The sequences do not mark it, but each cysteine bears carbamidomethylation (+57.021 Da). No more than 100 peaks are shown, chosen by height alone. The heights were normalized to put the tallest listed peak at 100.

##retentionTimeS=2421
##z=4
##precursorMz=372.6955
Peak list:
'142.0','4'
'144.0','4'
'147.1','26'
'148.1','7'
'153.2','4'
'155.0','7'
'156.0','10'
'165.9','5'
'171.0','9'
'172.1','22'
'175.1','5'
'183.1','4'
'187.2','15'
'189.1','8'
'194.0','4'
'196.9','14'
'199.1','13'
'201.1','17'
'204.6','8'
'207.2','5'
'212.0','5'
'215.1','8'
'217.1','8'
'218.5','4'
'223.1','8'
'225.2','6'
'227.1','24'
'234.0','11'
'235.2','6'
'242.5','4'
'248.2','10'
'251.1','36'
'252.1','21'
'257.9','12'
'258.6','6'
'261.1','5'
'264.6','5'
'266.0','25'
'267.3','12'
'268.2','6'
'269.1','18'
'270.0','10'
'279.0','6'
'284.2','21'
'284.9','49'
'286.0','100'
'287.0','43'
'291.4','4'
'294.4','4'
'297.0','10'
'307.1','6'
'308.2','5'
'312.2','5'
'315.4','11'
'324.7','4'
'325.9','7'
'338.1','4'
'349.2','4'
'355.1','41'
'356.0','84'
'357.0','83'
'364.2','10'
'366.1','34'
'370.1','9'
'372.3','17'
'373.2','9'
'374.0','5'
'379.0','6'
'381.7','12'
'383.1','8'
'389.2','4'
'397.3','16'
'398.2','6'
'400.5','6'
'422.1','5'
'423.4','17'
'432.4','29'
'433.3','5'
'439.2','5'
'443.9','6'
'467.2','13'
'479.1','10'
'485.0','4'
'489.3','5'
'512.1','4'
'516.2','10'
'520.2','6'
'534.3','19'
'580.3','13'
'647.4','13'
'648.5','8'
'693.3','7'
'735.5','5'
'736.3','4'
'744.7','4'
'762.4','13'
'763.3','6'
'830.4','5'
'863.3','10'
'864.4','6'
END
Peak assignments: y(1) 147.1 | y(2) 284.2 | y(3) 397.3 | y(3)++ 199.1 | y(4) 534.3 | y(5) 647.4 | y(6) 762.4 | y(6)++ 381.7 | y(7)++ 432.4 | b(2) 172.1 | b(3) 286.0 | b(5) 512.1 | b(3)-NH3 269.1 | b(4)-NH3 366.1 | a(2) 144.0 | y(3) iso1 398.2 | y(6) iso1 763.3
Rank 1: NGNPEITDLHLHK (near certain)
Elemental formula: C64H102N20O21 | Monoisotopic mass: 1486.7528 Da | Mass error: +0.0 ppm | Cleavages seen: 10 of 12

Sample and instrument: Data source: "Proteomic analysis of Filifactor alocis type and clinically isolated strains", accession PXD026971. The sample material stems from Filifactor alocis. The sample: material: cells; medium: fastidious anaerobe agar; time: 3 days; extract: tryptic digest (PreOmics iST). Proteins were digested with trypsin. Acquired on Orbitrap Fusion with HCD. Low-resolution MS/MS; allow 0.5 m/z on fragment masses.